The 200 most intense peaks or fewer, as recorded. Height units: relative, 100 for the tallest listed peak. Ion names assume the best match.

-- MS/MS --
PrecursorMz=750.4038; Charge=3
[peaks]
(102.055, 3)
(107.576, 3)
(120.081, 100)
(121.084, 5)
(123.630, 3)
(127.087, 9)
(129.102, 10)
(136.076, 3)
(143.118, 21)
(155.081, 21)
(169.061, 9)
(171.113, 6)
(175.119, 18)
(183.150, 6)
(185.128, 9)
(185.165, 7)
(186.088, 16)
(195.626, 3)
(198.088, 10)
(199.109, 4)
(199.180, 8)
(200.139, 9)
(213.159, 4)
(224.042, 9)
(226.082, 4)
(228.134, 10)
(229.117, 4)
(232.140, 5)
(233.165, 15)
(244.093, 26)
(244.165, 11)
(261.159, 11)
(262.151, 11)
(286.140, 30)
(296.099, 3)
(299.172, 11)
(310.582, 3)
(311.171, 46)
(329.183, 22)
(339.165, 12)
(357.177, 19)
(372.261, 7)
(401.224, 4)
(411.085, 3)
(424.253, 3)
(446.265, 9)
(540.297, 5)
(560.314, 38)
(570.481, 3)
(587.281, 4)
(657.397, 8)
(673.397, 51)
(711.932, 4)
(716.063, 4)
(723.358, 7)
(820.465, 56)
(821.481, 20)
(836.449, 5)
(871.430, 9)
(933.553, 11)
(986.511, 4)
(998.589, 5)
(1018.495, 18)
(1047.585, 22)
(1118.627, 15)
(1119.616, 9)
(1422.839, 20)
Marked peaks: 175.119 is y(1), 262.151 is y(2), 446.265 is y(4), 560.314 is y(5), 673.397 is y(6), 820.465 is y(7), 933.553 is y(8), 1047.585 is y(9), 1118.627 is y(10), 155.081 is b(2), 587.281 is b(6), 871.430 is b(9), 1018.495 is b(10), 127.087 is a(2), 143.118 is int. IG-CO, 171.113 is int. IG, 185.128 is int. IA, 186.088 is int. GQ, 200.139 is int. NL-CO, 228.134 is int. NL, 233.165 is int. FI-CO, 261.159 is int. FI, 299.172 is int. IAN, 120.081 is imm. F, 121.084 is imm. F 13C
Best match: GPIGFDVGQFIANLFLNALSR
Assignment confidence: 99%
Calculated monoisotopic mass: 2248.2004 Da; Bonds covered: 13 of 20; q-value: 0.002; Protein: Methylthioribose kinase (mtnK, O31663); Location: 257-277; Organism: Bacillus subtilis; Precursor neutral mass: 2248.190 Da; Order not fixed by the main ion series: G1-P2, I3-D6, V7-Q9, A18-L19

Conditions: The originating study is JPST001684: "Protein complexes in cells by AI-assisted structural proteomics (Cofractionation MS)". Biological source: Bacillus subtilis subsp. subtilis str. 168. Recorded for this sample: strain: 168. Proteins were proteolysed with trypsin. Analysis was carried out on Q Exactive.